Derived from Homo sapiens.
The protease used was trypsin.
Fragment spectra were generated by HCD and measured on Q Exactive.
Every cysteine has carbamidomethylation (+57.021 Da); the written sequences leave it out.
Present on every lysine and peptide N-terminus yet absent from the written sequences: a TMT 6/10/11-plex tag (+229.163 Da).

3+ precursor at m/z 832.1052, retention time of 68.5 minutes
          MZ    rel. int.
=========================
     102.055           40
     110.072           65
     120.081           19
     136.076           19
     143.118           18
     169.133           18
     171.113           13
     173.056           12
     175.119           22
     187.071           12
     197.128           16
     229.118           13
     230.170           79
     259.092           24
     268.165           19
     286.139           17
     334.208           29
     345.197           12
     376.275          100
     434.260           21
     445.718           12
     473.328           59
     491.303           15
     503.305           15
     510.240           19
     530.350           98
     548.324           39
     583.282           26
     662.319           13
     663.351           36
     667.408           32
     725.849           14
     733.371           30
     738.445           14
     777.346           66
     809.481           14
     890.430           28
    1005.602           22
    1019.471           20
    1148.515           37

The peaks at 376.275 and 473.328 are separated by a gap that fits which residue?
They sit 97.053 apart, and that matches proline (P) (residue mass 97.053).

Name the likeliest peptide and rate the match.
DTSEDIEELVEPVAAHGPK - secure

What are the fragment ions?
  376.275 y1
  530.350 y3
  230.170 cleaved tag
  777.346 b5
  110.072 H immonium
  473.328 y2
  102.055 E immonium
  1148.515 b8
  667.408 y4
  334.208 y4++
  890.430 b6
  259.092 int EE
  1005.602 y8
  1019.471 b7
  268.165 int PVA
  169.133 int PV-CO
  143.118 int VA-CO
  197.128 int PV
  503.305 y8++
  809.481 y6
  738.445 y5
  171.113 int VA
  229.118 int DI
  662.319 b4
  345.197 b1

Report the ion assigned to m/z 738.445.
m/z 738.445 = y5; the last 5 residues (AHGPK), charge 1+.

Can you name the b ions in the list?
b1, b4, b5, b6, b7 and b8.